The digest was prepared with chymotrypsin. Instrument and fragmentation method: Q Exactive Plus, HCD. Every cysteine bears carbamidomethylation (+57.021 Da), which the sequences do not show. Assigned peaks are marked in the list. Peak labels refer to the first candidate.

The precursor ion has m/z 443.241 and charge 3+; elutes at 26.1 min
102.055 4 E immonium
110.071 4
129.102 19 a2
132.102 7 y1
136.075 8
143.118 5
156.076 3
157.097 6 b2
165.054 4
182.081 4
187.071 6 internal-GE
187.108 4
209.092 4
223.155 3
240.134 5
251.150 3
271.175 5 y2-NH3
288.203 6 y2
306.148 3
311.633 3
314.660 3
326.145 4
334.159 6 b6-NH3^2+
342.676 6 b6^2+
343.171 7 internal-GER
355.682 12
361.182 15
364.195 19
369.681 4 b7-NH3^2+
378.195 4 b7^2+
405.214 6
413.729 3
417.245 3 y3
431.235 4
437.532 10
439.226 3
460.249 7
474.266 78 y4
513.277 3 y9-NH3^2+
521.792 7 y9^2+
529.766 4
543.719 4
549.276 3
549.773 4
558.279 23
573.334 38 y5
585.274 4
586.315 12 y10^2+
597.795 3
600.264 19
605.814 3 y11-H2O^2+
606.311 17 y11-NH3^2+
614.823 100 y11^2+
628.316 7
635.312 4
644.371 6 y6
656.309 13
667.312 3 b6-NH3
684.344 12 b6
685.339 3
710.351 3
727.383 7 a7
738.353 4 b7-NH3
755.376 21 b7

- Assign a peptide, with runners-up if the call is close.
  VGERQNAVGERL
Match confidence: 0.99

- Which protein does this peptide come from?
  Spectrin beta chain, non-erythrocytic 4 (SPTBN4, Q9H254), residues 1486 to 1497.